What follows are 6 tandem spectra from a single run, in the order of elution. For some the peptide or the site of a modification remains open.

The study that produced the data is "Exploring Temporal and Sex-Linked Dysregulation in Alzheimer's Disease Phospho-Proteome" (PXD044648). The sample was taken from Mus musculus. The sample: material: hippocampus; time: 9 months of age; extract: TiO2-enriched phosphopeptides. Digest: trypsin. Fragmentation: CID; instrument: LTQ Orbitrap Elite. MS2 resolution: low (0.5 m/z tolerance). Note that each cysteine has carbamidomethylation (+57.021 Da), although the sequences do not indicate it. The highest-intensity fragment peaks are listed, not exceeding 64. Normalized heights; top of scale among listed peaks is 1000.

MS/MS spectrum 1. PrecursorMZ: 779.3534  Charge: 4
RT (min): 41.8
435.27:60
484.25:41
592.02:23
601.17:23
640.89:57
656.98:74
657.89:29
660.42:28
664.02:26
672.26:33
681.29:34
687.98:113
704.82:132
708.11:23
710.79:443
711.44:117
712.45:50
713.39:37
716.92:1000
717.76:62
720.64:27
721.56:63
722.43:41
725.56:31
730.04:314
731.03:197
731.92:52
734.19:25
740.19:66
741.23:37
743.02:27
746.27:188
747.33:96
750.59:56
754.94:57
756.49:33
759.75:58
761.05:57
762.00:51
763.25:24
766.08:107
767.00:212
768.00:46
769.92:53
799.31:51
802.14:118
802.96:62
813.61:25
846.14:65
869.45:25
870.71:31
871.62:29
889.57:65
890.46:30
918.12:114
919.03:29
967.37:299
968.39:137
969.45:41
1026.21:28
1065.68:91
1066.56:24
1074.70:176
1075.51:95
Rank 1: KLSSSES[Phospho]PAPDTGSSAASGEADTSRPGTQQK, probability 0.40; else KLSS[Phospho]SESPAPDTGSSAASGEADTSRPGTQQK, probability 0.15; else KLS[Phospho]SSESPAPDTGSSAASGEADTSRPGTQQK, probability 0.15; else KLSSS[Phospho]ESPAPDTGSSAASGEADTSRPGTQQK, probability 0.15
The peaks do not settle the modification site.
Protein match: Kinesin-like protein KIF21A (Kif21a, Q9QXL2)
Annotated peaks (first sequence): 716.92: y22+++; 710.79: y22-H2O+++; 967.37: b9; 767.00: y15++; 1074.70: y22++; 918.12: y19++; 687.98: y13++; 1065.68: y22-H2O++; 435.27: b9-H3PO4++; 799.31: b7; 743.02: b16-H3PO4++; 869.45: b9-H3PO4

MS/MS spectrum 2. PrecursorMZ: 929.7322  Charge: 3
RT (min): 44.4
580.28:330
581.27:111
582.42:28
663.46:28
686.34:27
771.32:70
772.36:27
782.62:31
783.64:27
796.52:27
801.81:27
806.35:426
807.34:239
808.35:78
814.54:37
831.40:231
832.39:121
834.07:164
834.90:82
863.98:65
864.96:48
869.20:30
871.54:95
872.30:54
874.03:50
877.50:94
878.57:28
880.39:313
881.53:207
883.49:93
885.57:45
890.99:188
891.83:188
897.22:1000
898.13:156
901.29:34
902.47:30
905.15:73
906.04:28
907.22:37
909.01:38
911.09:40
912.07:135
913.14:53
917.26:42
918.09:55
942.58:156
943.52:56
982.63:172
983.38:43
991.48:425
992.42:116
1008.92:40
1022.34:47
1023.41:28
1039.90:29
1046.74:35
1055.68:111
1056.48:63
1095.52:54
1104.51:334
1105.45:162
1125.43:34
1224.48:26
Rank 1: SAEPTREPGAEAES[Phospho]GSESEPEPGPGPR, probability 0.45; else SAEPTREPGAEAESGS[Phospho]ESEPEPGPGPR, probability 0.40
The peaks do not settle the modification site.
Protein match: Protein unc-119 homolog A (Unc119, Q9Z2R6)
Annotated peaks (first sequence): 897.22: precursor-H3PO4+++; 806.35: y8; 991.48: b19++; 1104.51: b21++; 580.28: y6; 807.34: y8 isotope; 982.63: b19-H2O++; 834.07: y24+++ or b17-H3PO4++; 942.58: b19-H3PO4++; 1055.68: b21-H3PO4++; 581.27: y6 isotope; 883.49: b17++; 771.32: b7; 1008.92: y20++; 1125.43: b11; 1039.90: b20++; 663.46: b13++; 772.36: b7 isotope

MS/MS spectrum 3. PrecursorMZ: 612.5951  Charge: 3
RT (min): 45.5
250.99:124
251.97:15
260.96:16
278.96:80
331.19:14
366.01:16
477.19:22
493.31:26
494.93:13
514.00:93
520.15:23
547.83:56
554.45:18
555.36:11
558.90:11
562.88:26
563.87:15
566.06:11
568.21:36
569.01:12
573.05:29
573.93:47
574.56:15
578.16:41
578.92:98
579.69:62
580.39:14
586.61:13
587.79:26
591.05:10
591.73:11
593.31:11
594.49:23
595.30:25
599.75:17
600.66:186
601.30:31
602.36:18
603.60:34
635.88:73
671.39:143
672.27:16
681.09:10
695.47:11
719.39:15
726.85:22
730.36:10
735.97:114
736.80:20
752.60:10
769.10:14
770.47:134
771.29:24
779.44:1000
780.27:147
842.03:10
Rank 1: DYSEADGLSERTT[Phospho]PSK, probability 0.65; else DYSEADGLSERT[Phospho]TPSK, probability 0.15; else DYSEADGLS[Phospho]ERTTPSK, probability 0.10; else DYSEADGLSERTTPS[Phospho]K, probability 0.05
The peaks do not settle the modification site.
Protein match: Band 4.1-like protein 1 (Epb41l1, Q9Z2H5)
Annotated peaks (first sequence): 779.44: y14++; 671.39: y6-H3PO4 or y12++; 770.47: y14-H2O++; 250.99: a2; 735.97: y13++; 514.00: y14-H2O+++; 278.96: b2; 635.88: y11++; 493.31: y8++; 595.30: y5-H2O; 477.19: b4-H2O

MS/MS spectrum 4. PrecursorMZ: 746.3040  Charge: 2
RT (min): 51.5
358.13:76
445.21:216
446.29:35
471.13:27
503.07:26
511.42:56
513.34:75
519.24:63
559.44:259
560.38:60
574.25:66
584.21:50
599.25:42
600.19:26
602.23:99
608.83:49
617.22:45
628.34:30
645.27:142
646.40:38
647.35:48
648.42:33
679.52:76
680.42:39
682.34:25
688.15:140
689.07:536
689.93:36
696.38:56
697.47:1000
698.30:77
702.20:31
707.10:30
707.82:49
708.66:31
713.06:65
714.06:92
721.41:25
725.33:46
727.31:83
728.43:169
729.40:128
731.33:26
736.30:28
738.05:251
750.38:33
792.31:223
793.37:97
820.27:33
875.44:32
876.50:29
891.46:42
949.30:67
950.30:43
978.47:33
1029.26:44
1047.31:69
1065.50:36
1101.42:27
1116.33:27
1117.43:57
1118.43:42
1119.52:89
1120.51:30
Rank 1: DSGS[Phospho]SSVFAESPGGK, probability 0.45; else DS[Phospho]GSSSVFAESPGGK, probability 0.40; else DSGSS[Phospho]SVFAESPGGK, probability 0.10
The peaks do not settle the modification site.
Protein match: SRC kinase signaling inhibitor 1 (Srcin1, Q9QWI6)
Annotated peaks (first sequence): 697.47: precursor-H3PO4++; 689.07: y14++; 792.31: y8; 445.21: y5; 645.27: y7; 602.23: b7-H3PO4; 793.37: y8 isotope; 358.13: y4; 1047.31: b10; 949.30: b10-H3PO4; 574.25: y6; 1029.26: b10-H2O; 950.30: b10-H3PO4 isotope; 891.46: y9; 646.40: y7 isotope; 1065.50: y11; 978.47: y10; 820.27: b9-H3PO4; 628.34: y7-NH3; 1116.33: b11-H2O; 503.07: b6-H3PO4

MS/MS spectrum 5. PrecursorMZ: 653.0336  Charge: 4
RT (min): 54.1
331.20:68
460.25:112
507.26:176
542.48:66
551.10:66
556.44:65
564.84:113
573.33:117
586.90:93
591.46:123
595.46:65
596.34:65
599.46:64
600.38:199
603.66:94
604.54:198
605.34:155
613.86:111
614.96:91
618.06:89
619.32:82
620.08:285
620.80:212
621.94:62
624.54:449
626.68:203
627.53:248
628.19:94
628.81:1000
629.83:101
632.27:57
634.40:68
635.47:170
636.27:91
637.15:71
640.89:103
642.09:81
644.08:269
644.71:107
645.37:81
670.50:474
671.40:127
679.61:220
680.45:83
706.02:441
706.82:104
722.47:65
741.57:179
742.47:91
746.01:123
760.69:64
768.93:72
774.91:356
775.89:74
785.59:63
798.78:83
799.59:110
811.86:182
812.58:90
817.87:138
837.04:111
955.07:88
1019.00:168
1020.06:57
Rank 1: TGES[Phospho]ARSEDDAASGEHDIQIEGVR, probability 0.45; else TGESARS[Phospho]EDDAASGEHDIQIEGVR, probability 0.35; else T[Phospho]GESARSEDDAASGEHDIQIEGVR, probability 0.20
The peaks do not settle the modification site.
Protein match: Synaptic vesicle 2-related protein (Svop, Q8BFT9)
Annotated peaks (first sequence): 628.81: precursor-H3PO4++++; 670.50: y12++; 706.02: y13++; 774.91: y21+++; 679.61: b13++ or b19+++; 600.38: b11++; 741.57: y14++; 507.26: b9++; 1019.00: b19++; 573.33: y5; 564.84: b10++; 460.25: y4; 586.90: b12-H3PO4++; 955.07: b18++; 798.78: y15++; 331.20: y3; 551.10: b11-H3PO4++

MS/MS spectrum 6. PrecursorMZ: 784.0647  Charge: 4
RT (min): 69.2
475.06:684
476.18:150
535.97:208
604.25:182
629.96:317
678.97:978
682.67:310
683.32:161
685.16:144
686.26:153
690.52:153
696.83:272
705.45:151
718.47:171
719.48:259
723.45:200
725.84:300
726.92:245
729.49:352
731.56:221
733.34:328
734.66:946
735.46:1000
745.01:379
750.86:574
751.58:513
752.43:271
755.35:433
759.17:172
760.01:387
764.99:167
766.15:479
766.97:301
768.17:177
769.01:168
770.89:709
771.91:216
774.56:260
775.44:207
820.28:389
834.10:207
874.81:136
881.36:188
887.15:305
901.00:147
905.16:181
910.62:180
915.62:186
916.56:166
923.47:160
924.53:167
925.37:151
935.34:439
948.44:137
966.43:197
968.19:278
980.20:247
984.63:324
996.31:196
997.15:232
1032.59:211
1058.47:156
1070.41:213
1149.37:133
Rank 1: EGTQASEGYFS[Phospho]QSQEEEFAQSEEPCAK, probability 0.60; else EGTQASEGYFSQS[Phospho]QEEEFAQSEEPCAK, probability 0.25
The peaks do not settle the modification site.
Protein match: Drebrin (Dbn1, Q9QXS6)
Annotated peaks (first sequence): 475.06: y4; 935.34: b17-H3PO4++; 820.28: y7; 733.34: y6; 984.63: b17++; 1070.41: b10; 1032.59: y17++; 604.25: y5; 923.47: b9; 686.26: b7-NH3; 476.18: y4 isotope; 685.16: b7-H2O; 948.44: y8